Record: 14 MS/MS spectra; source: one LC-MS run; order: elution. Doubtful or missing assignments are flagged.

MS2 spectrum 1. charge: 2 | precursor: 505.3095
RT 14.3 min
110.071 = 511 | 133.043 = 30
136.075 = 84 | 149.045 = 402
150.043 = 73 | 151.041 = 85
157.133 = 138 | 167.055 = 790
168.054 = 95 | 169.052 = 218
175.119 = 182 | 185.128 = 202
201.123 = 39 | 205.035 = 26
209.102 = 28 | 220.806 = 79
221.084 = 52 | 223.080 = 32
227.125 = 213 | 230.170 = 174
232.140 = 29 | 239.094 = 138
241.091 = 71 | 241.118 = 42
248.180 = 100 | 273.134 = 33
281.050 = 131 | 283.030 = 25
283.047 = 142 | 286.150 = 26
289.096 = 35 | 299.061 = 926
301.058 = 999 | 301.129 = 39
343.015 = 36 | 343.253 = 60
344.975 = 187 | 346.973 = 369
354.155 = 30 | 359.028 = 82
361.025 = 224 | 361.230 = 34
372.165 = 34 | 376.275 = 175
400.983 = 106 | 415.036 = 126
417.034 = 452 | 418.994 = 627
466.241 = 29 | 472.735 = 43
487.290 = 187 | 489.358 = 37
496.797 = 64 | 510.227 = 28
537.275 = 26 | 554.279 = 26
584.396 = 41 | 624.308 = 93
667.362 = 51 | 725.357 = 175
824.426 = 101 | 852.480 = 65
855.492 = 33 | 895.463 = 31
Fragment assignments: 175.119 y1 +R; 554.279 y5; 667.362 y6 +L; 343.253 b1 +[TMT6plex]-L; 584.396 b4 +LGA; 361.230 b5++ +H; 496.797 prec-NH3++; 110.071 imm H; 230.170 whole tag
Top candidate: [TMT6plex]-LLGAHNR (moderate)

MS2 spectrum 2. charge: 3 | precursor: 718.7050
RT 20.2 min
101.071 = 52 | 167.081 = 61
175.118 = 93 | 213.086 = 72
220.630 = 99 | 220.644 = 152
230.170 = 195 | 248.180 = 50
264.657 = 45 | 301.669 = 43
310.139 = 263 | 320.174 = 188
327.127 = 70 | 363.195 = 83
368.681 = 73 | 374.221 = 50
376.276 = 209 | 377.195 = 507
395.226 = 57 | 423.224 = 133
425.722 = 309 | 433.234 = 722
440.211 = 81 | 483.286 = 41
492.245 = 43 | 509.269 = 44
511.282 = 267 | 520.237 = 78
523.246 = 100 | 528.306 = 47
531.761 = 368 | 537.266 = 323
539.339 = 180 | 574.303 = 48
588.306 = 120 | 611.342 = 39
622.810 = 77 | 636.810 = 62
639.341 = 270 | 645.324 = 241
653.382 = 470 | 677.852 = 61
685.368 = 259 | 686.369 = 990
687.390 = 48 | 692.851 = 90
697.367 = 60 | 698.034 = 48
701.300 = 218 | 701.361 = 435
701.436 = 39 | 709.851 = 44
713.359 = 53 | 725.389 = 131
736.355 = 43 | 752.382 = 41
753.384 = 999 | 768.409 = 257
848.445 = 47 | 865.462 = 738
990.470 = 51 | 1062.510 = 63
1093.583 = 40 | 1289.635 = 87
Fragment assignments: 376.276 y1 +K[TMT6plex]; 539.339 y2 +Y; 653.382 y3 +N; 768.409 y4 +N[Deamidated]; 865.462 y5 +P; 433.234 y5++; 701.361 y10++; 374.221 b2 +[TMT6plex]-GS; 511.282 b3 +H; 639.341 b4 +Q; 320.174 b4++; 753.384 b5 +N; 377.195 b5++; 425.722 b6++ +P; 1062.510 b8 +PD; 531.761 b8++; 588.306 b9++ +L; 1289.635 b10 +N; 645.324 b10++; 692.851 y10-NH3++; 736.355 b5-NH3; 368.681 b5-NH3++; 523.246 b8-NH3++; 636.810 b10-NH3++; 483.286 a3; 611.342 a4; 725.389 a5; 213.086 internal-PD; 310.139 internal-PPD; 327.127 internal-NPN[Deamidated]; 423.224 internal-PPDL; 440.211 internal-PDLN; 537.266 internal-PPDLN; 101.071 imm Q; 230.170 whole tag
Top candidate: [TMT6plex]-GSHQNPPDLNPN[Deamidated]NYK[TMT6plex] (strong)
Cleavages seen: 12 of 14
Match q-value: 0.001

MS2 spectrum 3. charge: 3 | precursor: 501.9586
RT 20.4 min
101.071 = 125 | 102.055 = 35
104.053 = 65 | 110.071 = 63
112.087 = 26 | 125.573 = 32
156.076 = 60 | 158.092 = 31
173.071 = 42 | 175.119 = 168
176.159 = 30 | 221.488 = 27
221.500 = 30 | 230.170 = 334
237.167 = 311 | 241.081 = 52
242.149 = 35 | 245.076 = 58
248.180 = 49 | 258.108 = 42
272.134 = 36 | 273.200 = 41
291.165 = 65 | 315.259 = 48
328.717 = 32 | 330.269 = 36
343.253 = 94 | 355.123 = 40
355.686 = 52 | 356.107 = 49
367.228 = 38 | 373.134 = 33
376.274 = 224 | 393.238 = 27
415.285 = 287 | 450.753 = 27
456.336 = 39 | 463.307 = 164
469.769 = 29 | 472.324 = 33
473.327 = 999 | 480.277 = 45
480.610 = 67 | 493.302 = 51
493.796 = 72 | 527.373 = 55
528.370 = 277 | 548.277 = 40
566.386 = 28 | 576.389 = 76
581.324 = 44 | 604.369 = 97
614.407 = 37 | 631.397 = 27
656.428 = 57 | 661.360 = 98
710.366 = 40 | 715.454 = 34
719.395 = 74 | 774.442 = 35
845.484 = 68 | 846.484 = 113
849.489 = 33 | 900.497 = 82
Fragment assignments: 376.274 y1 +K[TMT6plex]; 473.327 y2 +P; 237.167 y2++; 604.369 y3 +M; 719.395 y4 +D; 415.285 b2 +K[TMT6plex]G; 528.370 b3 +L; 656.428 b4 +Q; 328.717 b4++; 393.238 b5++ +E; 900.497 b6 +D; 450.753 b6++; 330.269 a1; 242.149 internal-LQ; 245.076 internal-ED; 258.108 internal-QE; 355.123 internal-QED-H2O; 373.134 internal-QED; 101.071 imm Q; 102.055 imm E; 104.053 imm M; 230.170 whole tag
Top candidate: K[TMT6plex]GLQEDMPK[TMT6plex] (strong)
Cleavages seen: 7 of 8
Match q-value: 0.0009
Species: Oceanidesulfovibrio marinus

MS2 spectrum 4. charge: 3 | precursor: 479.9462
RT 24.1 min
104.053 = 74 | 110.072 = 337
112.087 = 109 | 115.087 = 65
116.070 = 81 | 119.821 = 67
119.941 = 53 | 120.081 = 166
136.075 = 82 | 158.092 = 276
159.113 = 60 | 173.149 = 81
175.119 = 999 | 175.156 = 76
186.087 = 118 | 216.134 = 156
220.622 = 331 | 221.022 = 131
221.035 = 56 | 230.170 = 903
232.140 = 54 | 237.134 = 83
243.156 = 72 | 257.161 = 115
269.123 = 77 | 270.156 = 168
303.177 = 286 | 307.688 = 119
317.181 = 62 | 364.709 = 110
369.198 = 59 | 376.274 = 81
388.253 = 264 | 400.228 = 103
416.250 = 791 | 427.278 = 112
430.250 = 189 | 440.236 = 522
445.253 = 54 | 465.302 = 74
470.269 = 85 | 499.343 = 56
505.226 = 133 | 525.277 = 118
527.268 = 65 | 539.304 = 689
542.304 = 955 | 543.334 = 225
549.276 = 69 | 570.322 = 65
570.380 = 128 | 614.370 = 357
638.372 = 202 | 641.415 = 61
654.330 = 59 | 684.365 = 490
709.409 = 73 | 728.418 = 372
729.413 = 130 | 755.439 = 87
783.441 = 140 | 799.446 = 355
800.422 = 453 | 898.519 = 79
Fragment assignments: 175.119 y1 +R; 303.177 y3 +GA; 440.236 y4 +H; 220.622 y4++; 539.304 y5 +V; 270.156 y5++; 638.372 y6 +V; 709.409 y7 +A; 430.250 b2 +[TMT6plex]-EA; 543.334 b3 +L; 614.370 b4 +A; 728.418 b5 +N; 799.446 b6 +A; 898.519 b7 +V; 158.092 y1-NH3; 186.087 internal-AN; 237.134 internal-VH; 110.072 imm H; 112.087 imm R-NH3; 230.170 whole tag
Top candidate: [TMT6plex]-EALANAVVHGAR picked at isotope +1 (very strong)
Cleavages seen: 9 of 11
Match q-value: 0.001
Species: Oceanidesulfovibrio marinus

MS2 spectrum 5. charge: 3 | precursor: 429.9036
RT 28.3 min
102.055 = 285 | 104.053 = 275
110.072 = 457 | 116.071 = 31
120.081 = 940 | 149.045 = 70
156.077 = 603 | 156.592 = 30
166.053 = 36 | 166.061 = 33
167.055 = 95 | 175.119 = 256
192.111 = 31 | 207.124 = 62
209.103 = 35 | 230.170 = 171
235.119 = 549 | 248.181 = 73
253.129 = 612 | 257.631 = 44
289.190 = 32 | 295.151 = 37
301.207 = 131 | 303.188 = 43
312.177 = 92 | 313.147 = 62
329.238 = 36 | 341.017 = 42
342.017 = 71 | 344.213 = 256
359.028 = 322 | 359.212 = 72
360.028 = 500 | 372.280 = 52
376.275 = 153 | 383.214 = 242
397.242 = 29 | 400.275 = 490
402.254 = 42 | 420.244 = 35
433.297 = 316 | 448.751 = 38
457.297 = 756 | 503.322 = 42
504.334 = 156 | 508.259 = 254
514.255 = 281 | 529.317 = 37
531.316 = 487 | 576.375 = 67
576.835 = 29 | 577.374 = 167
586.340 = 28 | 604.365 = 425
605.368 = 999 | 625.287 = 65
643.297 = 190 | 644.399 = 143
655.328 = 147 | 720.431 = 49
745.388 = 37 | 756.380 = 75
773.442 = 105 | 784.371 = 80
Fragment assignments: 175.119 y1 +R; 312.177 y2 +H; 156.592 y2++; 383.214 y3 +A; 192.111 y3++; 514.255 y4 +M; 257.631 y4++; 643.297 y5 +E; 756.380 y6 +L; 301.207 b1 +[TMT6plex]-A; 400.275 b2 +V; 531.316 b3 +M; 644.399 b4 +L; 773.442 b5 +E; 295.151 y2-NH3; 625.287 y5-H2O; 313.147 y5-H2O++; 372.280 a2; 503.322 a3; 102.055 imm E; 104.053 imm M; 110.072 imm H; 230.170 whole tag
Top candidate: [TMT6plex]-AVMLEMAHR picked at isotope +1 (very strong)
Cleavages seen: 8 of 8
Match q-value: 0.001

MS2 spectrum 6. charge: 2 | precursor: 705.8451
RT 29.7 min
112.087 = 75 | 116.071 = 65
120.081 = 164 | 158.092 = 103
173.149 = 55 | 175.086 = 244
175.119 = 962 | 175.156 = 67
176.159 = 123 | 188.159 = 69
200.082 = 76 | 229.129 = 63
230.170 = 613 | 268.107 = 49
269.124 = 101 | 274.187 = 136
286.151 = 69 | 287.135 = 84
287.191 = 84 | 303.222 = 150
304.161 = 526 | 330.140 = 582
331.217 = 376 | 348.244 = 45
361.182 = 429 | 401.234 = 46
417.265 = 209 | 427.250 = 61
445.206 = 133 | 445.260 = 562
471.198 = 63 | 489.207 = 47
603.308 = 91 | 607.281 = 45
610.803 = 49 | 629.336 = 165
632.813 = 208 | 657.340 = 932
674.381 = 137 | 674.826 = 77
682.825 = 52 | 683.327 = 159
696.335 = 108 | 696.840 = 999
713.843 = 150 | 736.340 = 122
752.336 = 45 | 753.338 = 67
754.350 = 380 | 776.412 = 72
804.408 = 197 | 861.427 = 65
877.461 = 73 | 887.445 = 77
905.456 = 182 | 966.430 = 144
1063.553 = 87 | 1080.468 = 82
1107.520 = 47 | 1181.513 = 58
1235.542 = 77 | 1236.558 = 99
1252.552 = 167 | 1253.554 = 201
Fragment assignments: 175.119 y1 +R; 304.161 y2 +E; 607.281 y4 +TW[Oxidation]; 754.350 y5 +F; 966.430 y7 +PD; 1080.468 y8 +N; 331.217 b1 +[TMT6plex]-T; 445.260 b2 +N; 657.340 b4 +PD; 804.408 b5 +F; 905.456 b6 +T; 1107.520 b7 +W[Oxidation]; 158.092 y1-NH3; 286.151 y2-H2O; 287.135 y2-NH3; 489.207 y3-NH3; 736.340 y5-H2O; 427.250 b2-H2O; 887.445 b6-H2O; 303.222 a1; 417.265 a2; 776.412 a5; 877.461 a6; 696.840 prec-H2O++; 112.087 imm R-NH3; 120.081 imm F; 230.170 whole tag
Top candidate: [TMT6plex]-TNPDFTW[Oxidation]ER (strong)
Cleavages seen: 7 of 8
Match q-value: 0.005
Species: Oceanidesulfovibrio marinus

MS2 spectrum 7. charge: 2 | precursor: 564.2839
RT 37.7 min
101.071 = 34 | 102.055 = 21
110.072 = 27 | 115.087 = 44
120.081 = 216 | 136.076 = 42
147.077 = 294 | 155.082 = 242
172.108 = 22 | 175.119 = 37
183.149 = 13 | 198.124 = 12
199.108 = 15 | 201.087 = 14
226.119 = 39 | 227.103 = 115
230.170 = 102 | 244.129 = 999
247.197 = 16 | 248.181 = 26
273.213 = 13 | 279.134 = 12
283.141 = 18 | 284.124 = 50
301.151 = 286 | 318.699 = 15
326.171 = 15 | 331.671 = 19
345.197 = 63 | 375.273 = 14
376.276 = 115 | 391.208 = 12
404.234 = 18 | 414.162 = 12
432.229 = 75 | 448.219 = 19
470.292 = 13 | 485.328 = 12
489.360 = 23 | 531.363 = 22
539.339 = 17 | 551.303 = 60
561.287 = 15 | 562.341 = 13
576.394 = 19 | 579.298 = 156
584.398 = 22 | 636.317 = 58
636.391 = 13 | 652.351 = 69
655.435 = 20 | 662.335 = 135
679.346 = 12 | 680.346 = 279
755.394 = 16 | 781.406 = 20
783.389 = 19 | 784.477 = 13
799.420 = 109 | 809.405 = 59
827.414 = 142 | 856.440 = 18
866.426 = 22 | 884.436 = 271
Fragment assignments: 147.077 y1 +Q; 244.129 y2 +P; 301.151 y3 +G; 448.219 y4 +F; 345.197 b1 +[TMT6plex]-D; 432.229 b2 +S; 579.298 b3 +F; 680.346 b4 +T; 827.414 b5 +F; 884.436 b6 +G; 226.119 y2-H2O; 227.103 y2-NH3; 283.141 y3-H2O; 284.124 y3-NH3; 561.287 b3-H2O; 662.335 b4-H2O; 809.405 b5-H2O; 866.426 b6-H2O; 404.234 a2; 551.303 a3; 652.351 a4; 799.420 a5; 856.440 a6; 155.082 internal-GP; 101.071 imm Q; 120.081 imm F; 230.170 whole tag
Top candidate: [TMT6plex]-DSFTFGPQ (very strong)
Cleavages seen: 7 of 7
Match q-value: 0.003
Species: Oceanidesulfovibrio marinus

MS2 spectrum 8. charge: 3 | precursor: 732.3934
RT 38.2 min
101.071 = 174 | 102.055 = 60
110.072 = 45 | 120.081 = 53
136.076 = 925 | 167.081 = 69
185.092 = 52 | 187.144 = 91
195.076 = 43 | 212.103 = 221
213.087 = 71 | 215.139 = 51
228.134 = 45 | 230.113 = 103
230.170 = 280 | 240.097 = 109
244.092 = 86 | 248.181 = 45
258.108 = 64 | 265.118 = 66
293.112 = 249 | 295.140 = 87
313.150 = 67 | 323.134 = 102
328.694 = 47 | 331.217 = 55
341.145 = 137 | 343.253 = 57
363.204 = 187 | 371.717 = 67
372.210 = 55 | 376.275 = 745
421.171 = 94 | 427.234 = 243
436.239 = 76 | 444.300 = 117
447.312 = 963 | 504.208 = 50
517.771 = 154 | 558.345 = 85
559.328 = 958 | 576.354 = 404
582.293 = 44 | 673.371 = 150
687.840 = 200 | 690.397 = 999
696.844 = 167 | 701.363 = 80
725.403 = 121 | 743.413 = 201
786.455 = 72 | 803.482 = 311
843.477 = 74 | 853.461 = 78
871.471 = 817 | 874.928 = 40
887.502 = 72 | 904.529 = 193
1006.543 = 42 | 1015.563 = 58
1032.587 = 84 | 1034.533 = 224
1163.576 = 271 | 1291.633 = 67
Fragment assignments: 376.275 y1 +K[TMT6plex]; 447.312 y2 +A; 576.354 y3 +E; 690.397 y4 +N; 803.482 y5 +L; 904.529 y6 +T; 1032.587 y7 +Q; 331.217 b1 +[TMT6plex]-T; 444.300 b2 +I; 559.328 b3 +D; 743.413 b5 +PS; 871.471 b6 +Q; 1034.533 b7 +Y; 1163.576 b8 +E; 1291.633 b9 +Q; 558.345 y3-H2O; 673.371 y4-NH3; 786.455 y5-NH3; 887.502 y6-NH3; 1015.563 y7-NH3; 725.403 b5-H2O; 853.461 b6-H2O; 843.477 a6; 1006.543 a7; 167.081 internal-PS-H2O; 185.092 internal-PS; 187.144 internal-TL-CO; 212.103 internal-QT-H2O; 213.087 internal-DP; 215.139 internal-TL; 228.134 internal-LN; 230.113 internal-QT; 240.097 internal-EQ-H2O; 244.092 internal-NE; 258.108 internal-EQ; 265.118 internal-YE-CO; 293.112 internal-YE; 295.140 internal-PSQ-H2O; 313.150 internal-PSQ; 421.171 internal-QYE; 101.071 imm Q; 102.055 imm E; 136.076 imm Y; 230.170 whole tag
Top candidate: [TMT6plex]-TIDPSQYEQTLNEAK[TMT6plex] (very strong)
Cleavages seen: 13 of 14
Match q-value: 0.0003
Species: Oceanidesulfovibrio marinus

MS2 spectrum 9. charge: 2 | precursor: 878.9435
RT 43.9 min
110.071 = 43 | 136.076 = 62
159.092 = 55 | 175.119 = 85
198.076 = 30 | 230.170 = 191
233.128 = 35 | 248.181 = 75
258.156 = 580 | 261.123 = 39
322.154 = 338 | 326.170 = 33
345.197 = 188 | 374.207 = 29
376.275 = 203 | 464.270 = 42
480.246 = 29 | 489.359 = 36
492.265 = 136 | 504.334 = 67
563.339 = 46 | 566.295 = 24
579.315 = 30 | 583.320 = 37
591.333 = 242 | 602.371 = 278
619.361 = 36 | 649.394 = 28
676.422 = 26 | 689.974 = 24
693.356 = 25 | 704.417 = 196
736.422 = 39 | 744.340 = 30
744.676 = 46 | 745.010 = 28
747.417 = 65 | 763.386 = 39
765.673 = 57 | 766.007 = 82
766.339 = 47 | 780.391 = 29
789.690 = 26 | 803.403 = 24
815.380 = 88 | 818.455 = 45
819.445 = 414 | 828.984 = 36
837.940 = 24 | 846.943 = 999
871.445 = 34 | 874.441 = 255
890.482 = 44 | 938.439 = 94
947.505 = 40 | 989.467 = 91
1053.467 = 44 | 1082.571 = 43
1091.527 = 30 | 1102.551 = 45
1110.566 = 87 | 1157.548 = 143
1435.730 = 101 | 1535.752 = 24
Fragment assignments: 175.119 y1 +R; 322.154 y2 +M[Oxidation]; 938.439 y8; 1053.467 y9 +N[Deamidated]; 345.197 b1 +[TMT6plex]-D; 492.265 b2 +F; 591.333 b3 +V; 704.417 b4 +I; 819.445 b5 +N[Deamidated]; 890.482 b6 +A; 947.505 b7 +G; 1110.566 b8 +Y; 1435.730 b11 +PLD; 258.156 y2-CH4SO; 583.320 y5-CH4SO; 803.403 y7-CH4SO; 874.441 y8-CH4SO; 989.467 y9-CH4SO; 1102.551 y10-CH4SO; 464.270 a2; 563.339 a3; 676.422 a4; 1082.571 a8; 846.943 prec-CH4SO++; 326.170 internal-PLD; 374.207 internal-YPL; 136.076 imm Y; 230.170 whole tag
Top candidate: [TMT6plex]-DFVIN[Deamidated]AGYPLDM[Oxidation]R (very strong)
Cleavages seen: 10 of 12
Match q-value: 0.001
Species: Oceanidesulfovibrio marinus

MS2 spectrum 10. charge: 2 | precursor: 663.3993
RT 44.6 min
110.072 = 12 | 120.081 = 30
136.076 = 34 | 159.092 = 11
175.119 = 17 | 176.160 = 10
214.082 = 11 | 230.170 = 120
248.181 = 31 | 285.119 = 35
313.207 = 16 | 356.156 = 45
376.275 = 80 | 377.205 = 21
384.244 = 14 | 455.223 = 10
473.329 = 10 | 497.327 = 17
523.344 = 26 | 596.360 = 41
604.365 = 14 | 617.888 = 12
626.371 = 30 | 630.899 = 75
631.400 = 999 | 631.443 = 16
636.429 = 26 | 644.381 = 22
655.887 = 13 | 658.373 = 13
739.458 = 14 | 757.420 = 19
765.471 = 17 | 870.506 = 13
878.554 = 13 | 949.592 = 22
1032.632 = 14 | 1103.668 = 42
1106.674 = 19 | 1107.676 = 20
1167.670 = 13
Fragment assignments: 376.275 y1 +K[TMT6plex]; 523.344 y2 +F; 636.429 y3 +L; 765.471 y4 +E; 878.554 y5 +L; 949.592 y6 +A; 377.205 b1 +[TMT6plex]-M[Oxidation]; 384.244 b2-CH4SO; 497.327 b3-CH4SO; 626.371 b4-CH4SO; 739.458 b5-CH4SO; 631.400 prec-CH4SO++; 120.081 imm F; 230.170 whole tag
Top candidate: [TMT6plex]-M[Oxidation]ALELFK[TMT6plex] (strong)
Cleavages seen: 6 of 6
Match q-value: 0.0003
Species: Oceanidesulfovibrio marinus

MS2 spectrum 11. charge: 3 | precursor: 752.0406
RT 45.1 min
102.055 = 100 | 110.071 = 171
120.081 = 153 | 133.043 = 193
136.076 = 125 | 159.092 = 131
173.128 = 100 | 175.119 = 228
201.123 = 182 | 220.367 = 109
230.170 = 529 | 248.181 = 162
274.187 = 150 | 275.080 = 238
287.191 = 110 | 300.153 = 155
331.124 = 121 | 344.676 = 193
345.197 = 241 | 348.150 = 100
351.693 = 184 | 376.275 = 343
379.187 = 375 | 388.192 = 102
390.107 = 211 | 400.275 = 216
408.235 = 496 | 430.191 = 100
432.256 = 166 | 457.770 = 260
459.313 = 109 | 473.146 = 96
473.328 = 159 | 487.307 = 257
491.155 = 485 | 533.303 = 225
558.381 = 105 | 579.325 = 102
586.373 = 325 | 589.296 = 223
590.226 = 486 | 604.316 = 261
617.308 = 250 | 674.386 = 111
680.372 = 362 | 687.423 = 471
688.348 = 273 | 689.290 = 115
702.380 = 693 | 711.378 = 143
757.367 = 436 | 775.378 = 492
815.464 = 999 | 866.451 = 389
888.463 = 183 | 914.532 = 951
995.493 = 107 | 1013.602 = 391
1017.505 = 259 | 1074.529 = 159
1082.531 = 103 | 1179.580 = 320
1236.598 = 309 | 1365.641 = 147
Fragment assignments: 175.119 y1 +R; 274.187 y2 +V; 432.256 y4 +GT; 533.303 y5 +T; 680.372 y6 +F; 866.451 y7 +W; 995.493 y8 +E; 1082.531 y9 +S; 1179.580 y10 +P; 1236.598 y11 +G; 1365.641 y12 +E; 345.197 b1 +[TMT6plex]-N[Deamidated]; 617.308 b4 +GSQ; 688.348 b5 +A; 775.378 b6 +S; 888.463 b7 +I; 1017.505 b8 +E; 1074.529 b9 +G; 757.367 b6-H2O; 300.153 internal-IEG; 102.055 imm E; 120.081 imm F; 159.092 imm W; 230.170 whole tag
Top candidate: [TMT6plex]-N[Deamidated]GSQASIEGPSEWFTGTVR picked at isotope +1 (strong)
Cleavages seen: 15 of 18

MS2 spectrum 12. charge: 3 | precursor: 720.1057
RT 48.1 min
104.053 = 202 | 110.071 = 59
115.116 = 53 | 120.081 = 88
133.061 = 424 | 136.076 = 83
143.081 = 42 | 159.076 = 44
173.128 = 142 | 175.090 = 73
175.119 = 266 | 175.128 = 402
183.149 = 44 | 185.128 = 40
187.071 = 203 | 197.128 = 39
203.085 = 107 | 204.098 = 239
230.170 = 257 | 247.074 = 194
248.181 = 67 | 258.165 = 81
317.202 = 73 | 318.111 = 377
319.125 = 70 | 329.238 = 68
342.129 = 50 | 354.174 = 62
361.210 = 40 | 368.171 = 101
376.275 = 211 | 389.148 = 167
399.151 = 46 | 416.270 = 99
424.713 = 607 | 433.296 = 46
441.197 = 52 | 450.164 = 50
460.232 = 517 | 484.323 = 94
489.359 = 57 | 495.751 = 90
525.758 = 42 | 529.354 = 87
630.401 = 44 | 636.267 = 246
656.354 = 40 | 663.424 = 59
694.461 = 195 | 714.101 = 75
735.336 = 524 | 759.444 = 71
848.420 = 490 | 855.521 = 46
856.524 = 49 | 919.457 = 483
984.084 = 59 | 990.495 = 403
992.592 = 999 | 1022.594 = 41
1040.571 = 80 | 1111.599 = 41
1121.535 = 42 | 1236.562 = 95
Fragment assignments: no ion series assigned
Top candidate: no peptide assigned

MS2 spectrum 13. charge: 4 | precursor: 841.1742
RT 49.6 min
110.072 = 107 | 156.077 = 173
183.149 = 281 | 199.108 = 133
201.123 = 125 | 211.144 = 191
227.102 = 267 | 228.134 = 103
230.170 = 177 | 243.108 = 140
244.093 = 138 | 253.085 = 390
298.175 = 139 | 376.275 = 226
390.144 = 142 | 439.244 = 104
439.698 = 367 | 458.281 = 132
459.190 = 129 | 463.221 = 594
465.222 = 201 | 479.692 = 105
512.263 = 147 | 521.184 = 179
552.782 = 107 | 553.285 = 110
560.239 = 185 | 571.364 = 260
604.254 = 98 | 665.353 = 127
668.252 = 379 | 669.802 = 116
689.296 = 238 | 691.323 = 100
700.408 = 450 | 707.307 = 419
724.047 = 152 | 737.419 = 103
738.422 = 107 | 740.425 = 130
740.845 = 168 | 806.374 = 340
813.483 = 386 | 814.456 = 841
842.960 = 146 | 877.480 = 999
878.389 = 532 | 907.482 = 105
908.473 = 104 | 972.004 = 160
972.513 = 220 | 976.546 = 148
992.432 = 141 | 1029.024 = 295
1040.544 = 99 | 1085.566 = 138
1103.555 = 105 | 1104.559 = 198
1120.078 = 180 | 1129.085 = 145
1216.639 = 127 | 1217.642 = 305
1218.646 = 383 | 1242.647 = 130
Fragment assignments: 156.077 y1 +H; 243.108 y2 +S; 390.144 y3 +M[Oxidation]; 521.184 y4 +M; 668.252 y5 +F; 878.389 y7 +PI; 439.698 y7++; 992.432 y8 +N; 458.281 b2 +[TMT6plex]-DI; 571.364 b3 +L; 700.408 b4 +E; 814.456 b5 +N; 1040.544 b7 +PE; 842.960 b11++; 907.482 b12++ +E; 972.004 b13++ +E; 1029.024 b14++ +N; 1085.566 b15++ +I; 1129.085 b16++ +S; 1242.647 b18++ +LN; 604.254 y5-CH4SO; 1120.078 b16-H2O++; 110.072 imm H; 230.170 whole tag; 972.513 b13++ 13C
Top candidate: [TMT6plex]-DILENPETGEK[TMT6plex]EENISLNPIFMM[Oxidation]SH (strong)
Cleavages seen: 18 of 24
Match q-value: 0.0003
Species: Oceanidesulfovibrio marinus

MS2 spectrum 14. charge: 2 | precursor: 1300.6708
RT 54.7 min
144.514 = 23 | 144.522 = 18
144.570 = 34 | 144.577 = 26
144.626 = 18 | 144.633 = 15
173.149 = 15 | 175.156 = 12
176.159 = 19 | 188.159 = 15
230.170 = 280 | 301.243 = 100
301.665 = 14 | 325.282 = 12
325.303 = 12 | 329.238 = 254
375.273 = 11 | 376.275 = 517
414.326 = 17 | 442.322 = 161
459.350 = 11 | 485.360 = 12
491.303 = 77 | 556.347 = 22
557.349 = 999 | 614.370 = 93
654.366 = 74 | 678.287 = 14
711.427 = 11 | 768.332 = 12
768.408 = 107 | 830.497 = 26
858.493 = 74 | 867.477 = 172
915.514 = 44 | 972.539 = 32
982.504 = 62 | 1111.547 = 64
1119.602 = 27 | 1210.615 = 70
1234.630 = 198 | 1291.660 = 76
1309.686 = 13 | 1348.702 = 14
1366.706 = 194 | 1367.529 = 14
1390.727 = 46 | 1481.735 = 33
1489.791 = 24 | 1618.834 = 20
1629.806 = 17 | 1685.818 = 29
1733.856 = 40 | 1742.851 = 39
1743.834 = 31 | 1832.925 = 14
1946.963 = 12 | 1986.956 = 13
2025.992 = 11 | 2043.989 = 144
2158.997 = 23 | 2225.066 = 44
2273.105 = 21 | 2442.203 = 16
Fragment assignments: 376.275 y1 +K[TMT6plex]; 491.303 y2 +D; 654.366 y3 +Y; 768.408 y4 +N; 867.477 y5 +V; 982.504 y6 +D; 1111.547 y7 +E; 1210.615 y8 +V; 1309.686 y9 +V; 1366.706 y10 +G; 1481.735 y11 +N[Deamidated]; 1685.818 y13 +GF; 1742.851 y14 +G; 1986.956 y16 +PF; 2043.989 y17 +G; 2158.997 y18 +D; 329.238 b1 +[TMT6plex]-V; 442.322 b2 +I; 557.349 b3 +D; 614.370 b4 +G; 711.427 b5 +P; 858.493 b6 +F; 915.514 b7 +G; 972.539 b8 +G; 1119.602 b9 +F; 1234.630 b10 +N[Deamidated]; 1291.660 b11 +G; 1390.727 b12 +V; 1489.791 b13 +V; 1618.834 b14 +E; 1733.856 b15 +D; 1832.925 b16 +V; 1946.963 b17 +N; 2225.066 b19 +YD; 1348.702 y10-H2O; 2025.992 y17-H2O; 301.243 a1; 414.326 a2; 830.497 a6; 230.170 whole tag
Top candidate: [TMT6plex]-VIDGPFGGFN[Deamidated]GVVEDVNYDK[TMT6plex] (very strong)
Cleavages seen: 19 of 19
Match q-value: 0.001
Species: Oceanidesulfovibrio marinus

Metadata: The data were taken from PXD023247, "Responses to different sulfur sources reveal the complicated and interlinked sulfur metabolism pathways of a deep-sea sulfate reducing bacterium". Species sampled: Oceanidesulfovibrio marinus. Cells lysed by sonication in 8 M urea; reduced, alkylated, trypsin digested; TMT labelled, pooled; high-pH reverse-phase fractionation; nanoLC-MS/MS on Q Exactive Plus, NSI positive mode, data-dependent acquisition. The sample: run type: fraction series; strain: CS1; material: cells. Protease used: trypsin. Acquisition: HCD on Q Exactive Plus.